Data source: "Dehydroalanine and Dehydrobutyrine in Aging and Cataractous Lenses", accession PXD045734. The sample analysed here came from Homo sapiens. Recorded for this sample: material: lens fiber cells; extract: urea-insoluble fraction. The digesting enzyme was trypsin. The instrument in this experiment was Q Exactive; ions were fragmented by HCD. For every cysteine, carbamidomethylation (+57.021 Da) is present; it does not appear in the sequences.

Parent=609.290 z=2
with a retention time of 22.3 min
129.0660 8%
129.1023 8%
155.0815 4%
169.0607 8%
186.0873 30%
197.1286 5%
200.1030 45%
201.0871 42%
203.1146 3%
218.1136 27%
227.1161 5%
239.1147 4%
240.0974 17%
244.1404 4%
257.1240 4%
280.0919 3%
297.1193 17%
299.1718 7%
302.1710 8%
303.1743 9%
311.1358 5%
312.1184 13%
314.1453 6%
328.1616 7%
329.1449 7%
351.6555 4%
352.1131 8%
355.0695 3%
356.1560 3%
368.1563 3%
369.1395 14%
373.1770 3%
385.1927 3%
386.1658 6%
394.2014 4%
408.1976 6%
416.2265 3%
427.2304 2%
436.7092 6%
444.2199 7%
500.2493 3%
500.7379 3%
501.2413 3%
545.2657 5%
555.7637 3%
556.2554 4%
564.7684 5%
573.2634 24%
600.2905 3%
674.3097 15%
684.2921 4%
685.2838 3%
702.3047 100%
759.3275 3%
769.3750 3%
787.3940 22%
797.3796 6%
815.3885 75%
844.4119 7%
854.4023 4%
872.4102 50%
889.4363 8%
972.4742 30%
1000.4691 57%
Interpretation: SREAEELGQQA (prob. 99%)
Modifications: none
Calculated monoisotopic mass: 1216.5684 Da
Share of listed intensity explained: 79%
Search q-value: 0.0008
Protein match: Gap junction alpha-8 protein (GJA8, P48165)
Position in protein: 108-118
Species: Homo sapiens
Precursor neutral mass: 1216.565 Da
Peptide ends: one end was not made by the enzyme
Fragment matches:
186.0873 int. GQ
200.1030 y2-H2O
201.0871 y2-NH3
218.1136 y2
227.1161 b2-NH3
244.1404 b2
257.1240 int. QQ
299.1718 int. LGQ
314.1453 int. GQQ
328.1616 y3-H2O
329.1449 y3-NH3
351.6555 b6^2
356.1560 b3-NH3
386.1658 y4-NH3
408.1976 b7^2
416.2265 a4
427.2304 int. LGQQ
436.7092 b8^2
444.2199 b4
500.7379 b9^2
501.2413 b9^2 iso1
545.2657 a5
555.7637 b10-H2O^2
556.2554 b10-NH3^2
564.7684 b10^2
573.2634 b5
600.2905 precursor-H2O^2
674.3097 a6
684.2921 b6-H2O
685.2838 b6-NH3
702.3047 b6
787.3940 a7
797.3796 b7-H2O
815.3885 b7
844.4119 a8
854.4023 b8-H2O
872.4102 b8
972.4742 a9
1000.4691 b9